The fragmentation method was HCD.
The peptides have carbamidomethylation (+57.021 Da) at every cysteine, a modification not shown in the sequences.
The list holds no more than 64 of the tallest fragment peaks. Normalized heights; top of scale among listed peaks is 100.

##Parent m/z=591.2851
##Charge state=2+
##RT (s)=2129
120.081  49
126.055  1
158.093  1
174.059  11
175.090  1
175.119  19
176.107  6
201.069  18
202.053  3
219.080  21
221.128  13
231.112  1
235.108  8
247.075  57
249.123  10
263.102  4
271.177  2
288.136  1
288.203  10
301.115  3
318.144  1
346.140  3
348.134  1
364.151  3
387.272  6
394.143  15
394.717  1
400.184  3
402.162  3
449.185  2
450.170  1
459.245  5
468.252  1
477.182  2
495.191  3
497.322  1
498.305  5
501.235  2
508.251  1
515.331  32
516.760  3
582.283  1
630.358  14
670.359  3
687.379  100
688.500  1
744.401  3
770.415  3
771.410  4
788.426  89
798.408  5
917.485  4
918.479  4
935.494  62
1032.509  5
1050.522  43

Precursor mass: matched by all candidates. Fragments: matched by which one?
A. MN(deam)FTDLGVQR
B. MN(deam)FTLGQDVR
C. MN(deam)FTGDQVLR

MN(deam)FTGDQVLR, choice C.

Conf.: very strong, 99%
Assigned peaks: y6 (687.379), y7 (788.426), y8 (935.494), b2 (247.075), immonium F (120.081), y9 (1050.522), y4 (515.331), a2 (219.080), y1 (175.119), b3 (394.143), y5 (630.358), int(FT-CO) (221.128), int(FT) (249.123), y2 (288.203), int(N(deam)F-CO) (235.108), y3 (387.272), y8-H2O^2 (459.245), y4-NH3 (498.305), y9-H2O (1032.509), y8-H2O (917.485), int(N(deam)F) (263.102), y9-H2O^2 (516.760), b4 (495.191), y7-H2O (770.415), int(N(deam)FT) (364.151), int(GDQ) (301.115), int(N(deam)FT-H2O) (346.140), int(TGDQ) (402.162), int(GDQV) (400.184), y2-NH3 (271.177), b4-H2O (477.182), y1-NH3 (158.093), y8^2 (468.252), int(FT-H2O) (231.112), y4-H2O (497.322), prec-H2O^2 (582.283), y7^2 (394.717)